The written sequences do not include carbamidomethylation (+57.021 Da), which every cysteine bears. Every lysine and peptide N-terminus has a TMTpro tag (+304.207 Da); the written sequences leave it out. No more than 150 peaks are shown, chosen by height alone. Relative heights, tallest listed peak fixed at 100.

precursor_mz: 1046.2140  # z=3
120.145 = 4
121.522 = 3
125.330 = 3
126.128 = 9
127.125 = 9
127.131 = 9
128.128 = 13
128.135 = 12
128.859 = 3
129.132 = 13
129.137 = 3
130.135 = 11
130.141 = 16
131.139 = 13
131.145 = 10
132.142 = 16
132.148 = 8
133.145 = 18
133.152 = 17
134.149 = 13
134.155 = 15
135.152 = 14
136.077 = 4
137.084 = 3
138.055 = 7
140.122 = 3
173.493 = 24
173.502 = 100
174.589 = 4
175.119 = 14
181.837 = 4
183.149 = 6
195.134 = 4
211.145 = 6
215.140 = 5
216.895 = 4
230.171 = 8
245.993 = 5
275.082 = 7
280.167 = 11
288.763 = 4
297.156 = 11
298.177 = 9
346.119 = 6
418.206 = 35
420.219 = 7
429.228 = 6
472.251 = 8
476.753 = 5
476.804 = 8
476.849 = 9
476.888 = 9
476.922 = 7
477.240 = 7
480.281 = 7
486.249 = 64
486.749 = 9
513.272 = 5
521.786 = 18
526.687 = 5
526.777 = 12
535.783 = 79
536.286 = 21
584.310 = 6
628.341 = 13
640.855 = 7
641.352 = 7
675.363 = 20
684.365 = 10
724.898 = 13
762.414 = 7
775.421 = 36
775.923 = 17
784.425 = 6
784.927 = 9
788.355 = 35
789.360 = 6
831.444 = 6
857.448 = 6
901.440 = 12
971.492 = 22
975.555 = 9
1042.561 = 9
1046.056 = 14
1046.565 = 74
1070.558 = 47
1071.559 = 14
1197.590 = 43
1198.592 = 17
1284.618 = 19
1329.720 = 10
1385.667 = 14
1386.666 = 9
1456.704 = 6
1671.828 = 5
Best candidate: GEHTQNVPLSVTLATSPAQLPSADGADR (0.99)
Mods: only the fixed ones | Formula: C127[13C]7H219N37[15N]2O47 | Theoretical neutral mass: 3135.6121 Da | Precursor mass error: +2.6 ppm | Explained intensity: 70% | Bond coverage: 16 of 27 | Source protein: Dual E2 ubiquitin-conjugating enzyme/E3 ubiquitin-protein ligase BIRC6 (Birc6, O88738) | Protein positions: 363-390 | Organism: Mus musculus
Fragment matches:
| m/z | ion |
|---|---|
| 535.78 | b7^2 |
| 486.25 | b6^2 |
| 1070.56 | b7 |
| 1197.59 | y12 |
| 775.42 | b12-H2O^2 |
| 418.21 | y4 |
| 788.36 | y8 |
| 971.49 | b6 |
| 536.29 | b7^2 isotope |
| 675.36 | b10-H2O^2 |
| 1284.62 | y13 |
| 133.15 | reporter |
| 133.15 | reporter |
| 1198.59 | y12 isotope |
| 775.92 | b12-H2O^2 isotope |
| 132.14 | reporter |
| 130.14 | reporter |
| 134.16 | reporter |
| 135.15 | reporter |
| 1385.67 | y14 |
| 175.12 | y1 |
| 1071.56 | b7 isotope |
| 134.15 | reporter |
| 129.13 | reporter |
| 128.13 | reporter |
| 724.90 | b11-H2O^2 |
| 628.34 | b3 |
| 131.14 | reporter |
| 901.44 | y9 |
| 526.78 | b7-H2O^2 |
| 128.14 | reporter |
| 297.16 | int(PAQ) |
| 280.17 | int(PLS-H2O) |
| 130.14 | reporter |
| 684.37 | b10^2 |
| 131.15 | reporter |
| 1042.56 | a7 |
| 127.13 | reporter |
| 298.18 | int(PLS) |
| 486.75 | b6^2 isotope |
| 784.93 | b12^2 isotope |
| 126.13 | reporter |
| 127.13 | reporter |
| 1386.67 | y14 isotope |
| 132.15 | reporter |
| 477.24 | b6-H2O^2 |
| 641.35 | b9^2 isotope |
| 640.86 | b9^2 |
| 420.22 | b5-H2O^2 |
| 429.23 | b5^2 |
| 789.36 | y8 isotope |
| 584.31 | b8^2 |
| 1456.70 | y15 |
| 784.43 | b12^2 |
| 857.45 | b5 |
| 183.15 | int(PL-CO) |
| 211.15 | int(PL) |
| 215.14 | int(TL) |
| 129.14 | reporter |

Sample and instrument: Sample source (organism): Mus musculus. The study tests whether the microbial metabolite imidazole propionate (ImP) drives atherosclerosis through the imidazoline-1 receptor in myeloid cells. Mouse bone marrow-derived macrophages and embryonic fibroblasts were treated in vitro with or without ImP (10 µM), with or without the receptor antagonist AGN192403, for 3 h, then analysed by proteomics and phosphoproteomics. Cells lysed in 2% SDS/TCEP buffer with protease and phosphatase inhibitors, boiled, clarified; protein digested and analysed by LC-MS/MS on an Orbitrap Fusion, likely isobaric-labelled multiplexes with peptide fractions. Protein cleavage by trypsin. Fragment spectra were generated by HCD and measured on Orbitrap Fusion.